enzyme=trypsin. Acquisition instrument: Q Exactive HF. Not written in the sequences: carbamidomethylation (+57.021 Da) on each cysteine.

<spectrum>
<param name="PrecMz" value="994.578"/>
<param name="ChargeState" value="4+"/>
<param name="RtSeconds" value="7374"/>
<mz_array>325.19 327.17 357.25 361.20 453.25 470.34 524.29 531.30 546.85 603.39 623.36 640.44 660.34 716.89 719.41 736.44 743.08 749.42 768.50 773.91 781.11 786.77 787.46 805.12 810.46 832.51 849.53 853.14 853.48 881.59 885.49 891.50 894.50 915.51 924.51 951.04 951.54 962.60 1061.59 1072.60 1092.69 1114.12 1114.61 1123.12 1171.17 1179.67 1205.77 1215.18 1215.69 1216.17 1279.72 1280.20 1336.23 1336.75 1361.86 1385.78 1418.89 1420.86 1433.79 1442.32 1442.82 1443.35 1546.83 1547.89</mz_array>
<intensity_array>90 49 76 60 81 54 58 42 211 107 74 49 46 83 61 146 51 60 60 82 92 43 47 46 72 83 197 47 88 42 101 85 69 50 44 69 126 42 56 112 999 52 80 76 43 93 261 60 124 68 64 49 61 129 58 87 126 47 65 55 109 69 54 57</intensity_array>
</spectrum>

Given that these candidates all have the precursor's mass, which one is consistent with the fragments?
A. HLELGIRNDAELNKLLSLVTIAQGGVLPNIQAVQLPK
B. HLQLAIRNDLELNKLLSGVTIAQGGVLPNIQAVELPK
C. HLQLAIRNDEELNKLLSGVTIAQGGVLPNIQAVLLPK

C - HLQLAIRNDEELNKLLSGVTIAQGGVLPNIQAVLLPK.

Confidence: almost certain, 99%
Assignments: 325.19 internal LPN, 357.25 y3, 361.20 b3-H2O, 453.25 internal PNIQ, 470.34 y4, 524.29 internal PNIQA, 531.30 b9++, 546.85 y10++, 603.39 y11++, 623.36 internal PNIQAV, 640.44 y6, 660.34 b11++, 716.89 b12++, 768.50 y7, 773.91 b13++, 786.77 b21+++, 810.46 b22+++, 853.14 b23+++, 853.48 b23+++ isotope, 881.59 y8, 885.49 b15-H2O++, 894.50 b15++, 951.04 b16++, 951.54 b16++ isotope, 1061.59 b9, 1072.60 b19++, 1092.69 y10, 1114.12 b20-H2O++, 1114.61 b20-NH3++, 1123.12 b20++, 1179.67 b21++, 1205.77 y11, 1215.18 b22++, 1215.69 b22++ isotope, 1336.23 b25++, 1361.86 y13, 1385.78 b26++, 1418.89 y14, 1433.79 b27-NH3++, 1442.32 b27++, 1442.82 b27++ isotope